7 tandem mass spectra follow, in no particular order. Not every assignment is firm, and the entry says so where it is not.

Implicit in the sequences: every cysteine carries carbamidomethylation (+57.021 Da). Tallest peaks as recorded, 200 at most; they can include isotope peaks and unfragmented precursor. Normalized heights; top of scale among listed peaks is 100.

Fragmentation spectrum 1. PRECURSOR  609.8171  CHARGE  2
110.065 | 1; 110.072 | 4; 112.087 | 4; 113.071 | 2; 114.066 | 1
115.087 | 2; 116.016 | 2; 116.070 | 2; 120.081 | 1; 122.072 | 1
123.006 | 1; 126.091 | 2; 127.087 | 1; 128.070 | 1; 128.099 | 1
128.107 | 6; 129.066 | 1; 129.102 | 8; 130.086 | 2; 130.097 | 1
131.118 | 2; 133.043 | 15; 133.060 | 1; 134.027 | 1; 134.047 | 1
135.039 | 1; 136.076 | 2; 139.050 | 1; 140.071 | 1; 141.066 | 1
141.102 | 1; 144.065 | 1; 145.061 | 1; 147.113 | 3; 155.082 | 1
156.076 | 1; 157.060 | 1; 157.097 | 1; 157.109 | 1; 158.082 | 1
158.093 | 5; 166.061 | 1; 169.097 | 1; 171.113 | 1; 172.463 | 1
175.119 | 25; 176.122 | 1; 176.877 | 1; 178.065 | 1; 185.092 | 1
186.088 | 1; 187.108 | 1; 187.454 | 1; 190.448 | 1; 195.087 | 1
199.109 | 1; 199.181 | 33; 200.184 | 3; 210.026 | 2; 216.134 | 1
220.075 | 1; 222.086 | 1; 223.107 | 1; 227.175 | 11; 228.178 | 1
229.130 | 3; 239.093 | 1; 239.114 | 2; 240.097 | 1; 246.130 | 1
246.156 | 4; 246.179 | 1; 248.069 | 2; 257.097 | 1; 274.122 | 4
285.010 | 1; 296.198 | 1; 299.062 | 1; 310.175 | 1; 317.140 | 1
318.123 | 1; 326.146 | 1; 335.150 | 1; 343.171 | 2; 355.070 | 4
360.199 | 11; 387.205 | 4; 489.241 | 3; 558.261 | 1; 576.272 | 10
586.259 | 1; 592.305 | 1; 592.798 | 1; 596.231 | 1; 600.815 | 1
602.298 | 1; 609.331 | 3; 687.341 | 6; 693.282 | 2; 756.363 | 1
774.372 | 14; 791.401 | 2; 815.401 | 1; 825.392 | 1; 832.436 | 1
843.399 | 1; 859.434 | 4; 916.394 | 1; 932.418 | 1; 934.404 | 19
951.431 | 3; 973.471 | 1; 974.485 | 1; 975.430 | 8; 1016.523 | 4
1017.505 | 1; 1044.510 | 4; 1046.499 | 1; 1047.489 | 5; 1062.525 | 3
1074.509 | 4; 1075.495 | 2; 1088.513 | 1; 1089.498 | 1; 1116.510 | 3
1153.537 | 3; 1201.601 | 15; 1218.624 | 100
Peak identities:
mz,ion
175.119,y1 +R
246.156,y2 +A
360.199,y3 +N
489.241,y4 +E
227.175,b2 +IL
387.205,b3 +C
859.434,b7
973.471,b8 +N
1044.510,b9 +A
157.109,y1-H2O
158.093,y1-NH3
229.130,y2-NH3
343.171,y3-NH3
815.401,y7-NH3
975.430,y8-NH3
1088.513,y9-NH3
199.181,a2
1016.523,a9
600.815,precursor-H2O++
1218.624,precursor
112.087,R-NH3 immonium
133.043,C(cam) immonium
134.047,C(cam) immonium isotope
176.122,y1 isotope
200.184,a2 isotope
228.178,b2 isotope
Sequences that fit:
1) ILCTK[Carbamyl]AENAR (65%)

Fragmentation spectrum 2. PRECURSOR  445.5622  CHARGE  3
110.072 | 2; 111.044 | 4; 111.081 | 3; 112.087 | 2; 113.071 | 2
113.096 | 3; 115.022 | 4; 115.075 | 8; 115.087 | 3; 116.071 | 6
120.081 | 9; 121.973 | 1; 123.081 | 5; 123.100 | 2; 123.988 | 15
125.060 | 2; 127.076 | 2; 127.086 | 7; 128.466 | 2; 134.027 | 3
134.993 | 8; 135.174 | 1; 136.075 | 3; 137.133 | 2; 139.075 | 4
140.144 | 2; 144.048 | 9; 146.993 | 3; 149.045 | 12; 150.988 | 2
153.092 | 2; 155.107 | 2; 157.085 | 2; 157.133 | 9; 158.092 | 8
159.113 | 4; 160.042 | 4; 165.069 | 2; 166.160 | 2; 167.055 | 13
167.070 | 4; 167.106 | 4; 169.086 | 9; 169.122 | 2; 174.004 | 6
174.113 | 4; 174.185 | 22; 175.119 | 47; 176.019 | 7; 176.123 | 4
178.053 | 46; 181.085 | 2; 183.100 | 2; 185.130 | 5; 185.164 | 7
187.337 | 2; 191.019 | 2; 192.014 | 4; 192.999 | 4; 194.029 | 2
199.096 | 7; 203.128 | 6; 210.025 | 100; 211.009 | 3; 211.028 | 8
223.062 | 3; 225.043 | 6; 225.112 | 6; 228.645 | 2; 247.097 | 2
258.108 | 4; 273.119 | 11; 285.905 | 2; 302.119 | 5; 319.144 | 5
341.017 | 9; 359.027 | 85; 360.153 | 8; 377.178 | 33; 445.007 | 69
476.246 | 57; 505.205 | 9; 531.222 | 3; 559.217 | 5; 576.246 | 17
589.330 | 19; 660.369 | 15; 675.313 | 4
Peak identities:
mz,ion
175.119,y1 +R
377.178,y3 +SD
476.246,y4 +V
589.330,y5 +I
660.369,y6 +A
319.144,b2 +M[Oxidation]K[Carbamyl]
505.205,b4 +DA
576.246,b5 +A
675.313,b6 +V
158.092,y1-NH3
273.119,y2-NH3
360.153,y3-NH3
302.119,b2-NH3
559.217,b5-NH3
258.108,internal DAA
112.087,R-NH3 immonium
176.123,y1 isotope
Sequences that fit:
1) M[Oxidation]K[Carbamyl]DAAVAIVSDR (85%)
Modified residues: oxidation on M1 and carbamylation on K2
Chemical formula: C54H95N17O20S

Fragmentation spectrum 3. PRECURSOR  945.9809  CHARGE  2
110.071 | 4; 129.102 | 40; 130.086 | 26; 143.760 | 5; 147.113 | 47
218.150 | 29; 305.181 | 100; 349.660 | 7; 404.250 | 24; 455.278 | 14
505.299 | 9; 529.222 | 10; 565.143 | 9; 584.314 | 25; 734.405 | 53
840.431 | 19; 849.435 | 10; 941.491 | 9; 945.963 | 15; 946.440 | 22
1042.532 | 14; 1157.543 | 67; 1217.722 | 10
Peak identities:
mz,ion
147.113,y1 +K
218.150,y2 +A
305.181,y3 +S
404.250,y4 +V
505.299,y5 +T
734.405,y8 +GTA
849.435,y9 +N[Deamidated]
455.278,b4
584.314,b5 +E
840.431,b8 +GQA
941.491,b9 +T
1042.532,b10 +T
1157.543,b11 +N[Deamidated]
129.102,y1-H2O
130.086,y1-NH3
Sequences that fit:
1) RGQIEGQATTN[Deamidated]GTATVSAK (90%)
Modified residues: deamidation on N11
Chemical formula: C76H131N25O31

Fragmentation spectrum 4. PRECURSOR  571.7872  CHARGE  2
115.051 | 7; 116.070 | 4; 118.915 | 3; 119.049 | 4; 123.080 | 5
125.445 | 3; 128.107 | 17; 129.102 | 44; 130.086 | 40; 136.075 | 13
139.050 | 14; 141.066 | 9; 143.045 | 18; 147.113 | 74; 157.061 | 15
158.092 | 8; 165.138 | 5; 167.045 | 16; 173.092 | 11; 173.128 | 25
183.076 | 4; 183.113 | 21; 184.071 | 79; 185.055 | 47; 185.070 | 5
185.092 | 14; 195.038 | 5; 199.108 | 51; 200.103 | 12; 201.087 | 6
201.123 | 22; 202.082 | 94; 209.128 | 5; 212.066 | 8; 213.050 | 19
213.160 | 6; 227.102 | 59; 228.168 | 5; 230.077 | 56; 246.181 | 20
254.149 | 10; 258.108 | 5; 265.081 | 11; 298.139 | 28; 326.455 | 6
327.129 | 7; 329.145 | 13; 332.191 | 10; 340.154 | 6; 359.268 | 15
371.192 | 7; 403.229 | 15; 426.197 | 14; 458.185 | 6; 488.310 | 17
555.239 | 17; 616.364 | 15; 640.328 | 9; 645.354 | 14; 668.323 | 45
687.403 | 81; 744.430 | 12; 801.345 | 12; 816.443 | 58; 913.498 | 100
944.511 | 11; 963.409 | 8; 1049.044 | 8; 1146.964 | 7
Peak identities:
mz,ion
147.113,y1 +K
246.181,y2 +V
359.268,y3 +L
488.310,y4 +Q[Deamidated]
616.364,y5 +Q
687.403,y6 +A
816.443,y7 +E
913.498,y8 +P
230.077,b2 +ND
327.129,b3 +P
129.102,y1-H2O
130.086,y1-NH3
212.066,b2-H2O
213.050,b2-NH3
202.082,a2
173.092,internal EA-CO
183.076,internal EA-H2O
199.108,internal PE-CO
200.103,internal AQ
201.087,internal EA
213.160,internal LV
227.102,internal PE
258.108,internal QQ[Deamidated]
298.139,internal PEA
329.145,internal EAQ
371.192,internal QQ[Deamidated]L
426.197,internal PEAQ
458.185,internal EAQQ[Deamidated]
555.239,internal PEAQQ[Deamidated]
668.323,internal PEAQQ[Deamidated]L
Sequences that fit:
1) NDPEAQQ[Deamidated]LVK (90%)
2) NDPEAQ[Deamidated]QLVK (5%)
Modified residues: deamidation on Q7
Chemical formula: C48H79N13O19
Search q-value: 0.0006

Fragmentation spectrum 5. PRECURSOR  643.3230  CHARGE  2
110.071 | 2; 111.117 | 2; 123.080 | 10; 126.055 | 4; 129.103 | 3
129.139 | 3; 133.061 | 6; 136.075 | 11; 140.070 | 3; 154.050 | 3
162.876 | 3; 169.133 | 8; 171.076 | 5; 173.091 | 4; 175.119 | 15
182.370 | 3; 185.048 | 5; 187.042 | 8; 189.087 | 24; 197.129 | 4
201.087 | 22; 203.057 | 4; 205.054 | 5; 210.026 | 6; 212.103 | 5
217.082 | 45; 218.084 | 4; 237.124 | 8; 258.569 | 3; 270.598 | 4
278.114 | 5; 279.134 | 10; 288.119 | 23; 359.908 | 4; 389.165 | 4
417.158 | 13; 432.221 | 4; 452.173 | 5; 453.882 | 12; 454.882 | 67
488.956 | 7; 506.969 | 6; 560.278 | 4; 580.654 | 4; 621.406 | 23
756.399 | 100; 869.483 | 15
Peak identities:
mz,ion
175.119,y1 +R
432.221,y3 +QE
560.278,y4 +Q
756.399,y6 +PV
869.483,y7 +L
217.082,b2 +SQ[Deamidated]
288.119,b3 +A
417.158,b4 +E
189.087,a2
389.165,a4
169.133,internal PV-CO
173.091,internal Q[Deamidated]A-CO
197.129,internal PV
201.087,internal Q[Deamidated]A
218.084,b2 isotope
Sequences that fit:
1) SQ[Deamidated]AELPVQQER (99%)
Modified residues: deamidation on Q2
Chemical formula: C53H88N16O21
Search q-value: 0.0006

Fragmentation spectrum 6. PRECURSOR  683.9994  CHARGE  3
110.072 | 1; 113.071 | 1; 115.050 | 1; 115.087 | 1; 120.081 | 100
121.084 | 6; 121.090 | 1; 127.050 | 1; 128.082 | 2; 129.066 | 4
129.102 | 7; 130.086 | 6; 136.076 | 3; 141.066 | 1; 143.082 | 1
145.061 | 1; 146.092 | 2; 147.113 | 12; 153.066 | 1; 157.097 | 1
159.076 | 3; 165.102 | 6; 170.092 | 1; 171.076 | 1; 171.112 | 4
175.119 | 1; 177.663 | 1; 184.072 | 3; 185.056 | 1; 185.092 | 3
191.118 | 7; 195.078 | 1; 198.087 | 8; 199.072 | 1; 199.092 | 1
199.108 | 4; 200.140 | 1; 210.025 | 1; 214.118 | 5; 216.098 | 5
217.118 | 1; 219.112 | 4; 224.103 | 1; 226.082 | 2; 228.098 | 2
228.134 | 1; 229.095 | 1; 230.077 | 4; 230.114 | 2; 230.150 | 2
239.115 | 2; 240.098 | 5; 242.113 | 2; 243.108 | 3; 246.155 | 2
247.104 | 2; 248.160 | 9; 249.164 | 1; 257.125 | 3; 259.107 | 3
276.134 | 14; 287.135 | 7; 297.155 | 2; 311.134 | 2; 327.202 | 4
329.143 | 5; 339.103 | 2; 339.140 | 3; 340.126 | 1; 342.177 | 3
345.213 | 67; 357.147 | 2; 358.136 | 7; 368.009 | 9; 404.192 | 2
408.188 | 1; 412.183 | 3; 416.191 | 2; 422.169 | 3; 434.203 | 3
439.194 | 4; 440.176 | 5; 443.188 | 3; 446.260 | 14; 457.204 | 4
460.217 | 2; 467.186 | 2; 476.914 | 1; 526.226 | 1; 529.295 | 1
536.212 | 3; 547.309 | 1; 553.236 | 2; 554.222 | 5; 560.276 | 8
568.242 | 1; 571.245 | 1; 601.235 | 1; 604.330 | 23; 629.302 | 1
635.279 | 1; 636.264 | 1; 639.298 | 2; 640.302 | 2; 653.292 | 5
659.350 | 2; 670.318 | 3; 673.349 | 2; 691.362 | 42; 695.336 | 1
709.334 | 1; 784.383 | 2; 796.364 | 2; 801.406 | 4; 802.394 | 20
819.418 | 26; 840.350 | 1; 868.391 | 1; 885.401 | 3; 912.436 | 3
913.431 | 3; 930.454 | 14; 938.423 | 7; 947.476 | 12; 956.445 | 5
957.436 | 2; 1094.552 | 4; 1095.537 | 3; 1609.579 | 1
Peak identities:
mz,ion
147.113,y1 +K
248.160,y2 +T
345.213,y3 +P
446.260,y4 +T
547.309,y5 +T
604.330,y6 +G
691.362,y7 +S
819.418,y8 +Q
947.476,y9 +Q
1094.552,y10 +F
115.050,b2 +GG
214.118,b3 +V
329.143,b4 +N[Deamidated]
443.188,b5 +N
571.245,b6 +Q
670.318,b7 +V
885.401,b10 +GSA
956.445,b11 +A
129.102,y1-H2O
130.086,y1-NH3
230.150,y2-H2O
327.202,y3-H2O
529.295,y5-H2O
673.349,y7-H2O
801.406,y8-H2O
802.394,y8-NH3
930.454,y9-NH3
311.134,b4-H2O
553.236,b6-H2O
554.222,b6-NH3
653.292,b7-NH3
709.334,b8-H2O
796.364,b9-H2O
938.423,b11-H2O
115.087,internal AA-CO
127.050,internal GS-H2O
141.066,internal SA-H2O
143.082,internal AA
145.061,internal GS
157.097,internal GV
159.076,internal SA
171.112,internal TP-CO
191.118,internal AF-CO
198.087,internal QS-H2O
199.108,internal TP
200.140,internal QV-CO
216.098,internal QS
219.112,internal AF
228.134,internal QV
230.077,internal N[Deamidated]N
230.114,internal SAA
243.108,internal NQ
257.125,internal QQ
276.134,internal FQ
287.135,internal GSAA
342.177,internal NQV
358.136,internal N[Deamidated]NQ
404.192,internal FQQ
457.204,internal VN[Deamidated]NQ
120.081,F immonium
121.084,F immonium isotope
199.092,internal QS-H2O isotope
249.164,y2 isotope
Sequences that fit:
1) GGVN[Deamidated]NQVGSAAFQQSGTTPTK (90%)
2) GGVNN[Deamidated]QVGSAAFQQSGTTPTK (5%)
Modified residues: deamidation on N4
Chemical formula: C85H136N26O33
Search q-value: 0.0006

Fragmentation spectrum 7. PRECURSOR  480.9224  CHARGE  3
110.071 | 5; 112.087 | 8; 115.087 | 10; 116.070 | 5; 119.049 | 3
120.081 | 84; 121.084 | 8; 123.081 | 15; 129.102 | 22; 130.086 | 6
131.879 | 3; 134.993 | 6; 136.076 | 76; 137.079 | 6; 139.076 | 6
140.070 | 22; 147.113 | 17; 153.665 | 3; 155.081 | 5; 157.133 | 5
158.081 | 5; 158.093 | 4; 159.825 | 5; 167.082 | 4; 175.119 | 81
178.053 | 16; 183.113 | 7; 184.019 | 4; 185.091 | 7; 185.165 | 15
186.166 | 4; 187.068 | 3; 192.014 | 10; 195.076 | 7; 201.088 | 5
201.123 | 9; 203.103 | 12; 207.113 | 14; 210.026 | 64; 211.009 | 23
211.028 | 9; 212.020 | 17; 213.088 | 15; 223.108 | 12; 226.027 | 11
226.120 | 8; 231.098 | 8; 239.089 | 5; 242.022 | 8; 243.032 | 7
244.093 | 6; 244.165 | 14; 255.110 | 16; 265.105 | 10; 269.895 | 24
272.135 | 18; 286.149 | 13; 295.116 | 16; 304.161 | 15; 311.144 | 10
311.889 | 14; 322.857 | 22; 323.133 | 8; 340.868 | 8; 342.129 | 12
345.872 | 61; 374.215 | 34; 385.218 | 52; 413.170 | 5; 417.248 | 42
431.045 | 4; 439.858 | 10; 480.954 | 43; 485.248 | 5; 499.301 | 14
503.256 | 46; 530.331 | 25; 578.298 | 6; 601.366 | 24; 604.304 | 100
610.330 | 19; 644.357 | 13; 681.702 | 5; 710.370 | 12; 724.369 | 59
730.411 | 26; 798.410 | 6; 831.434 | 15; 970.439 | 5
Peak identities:
mz,ion
175.119,y1 +R
374.215,y3 +AQ
503.256,y4 +Q[Deamidated]
604.304,y5 +T
831.434,y7 +NL
272.135,b2 +DR
385.218,b3 +L
610.330,b5 +PQ
724.369,b6 +N
158.093,y1-NH3
286.149,y2-NH3
485.248,y4-H2O
255.110,b2-NH3
112.087,R-NH3 immonium
Sequences that fit:
1) DRLPQNLTQ[Deamidated]AQR (95%)
Modified residues: deamidation on Q9
Chemical formula: C59H101N21O21
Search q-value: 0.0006

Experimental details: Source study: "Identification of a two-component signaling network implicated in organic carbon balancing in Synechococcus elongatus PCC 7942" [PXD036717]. The sample comes from Synechococcus elongatus PCC 7942 = FACHB-805. APEX2 proximity labeling with biotin phenol and H2O2, streptavidin enrichment, SDS-PAGE, in-gel trypsin digestion; nanoLC C18 with Easy-nLC 1000, Q Exactive, top-15 DDA with HCD. The sample was digested using trypsin. Instrument | Q Exactive. Where isotope peaks gave a fragment's charge, it was converted to its singly charged m/z.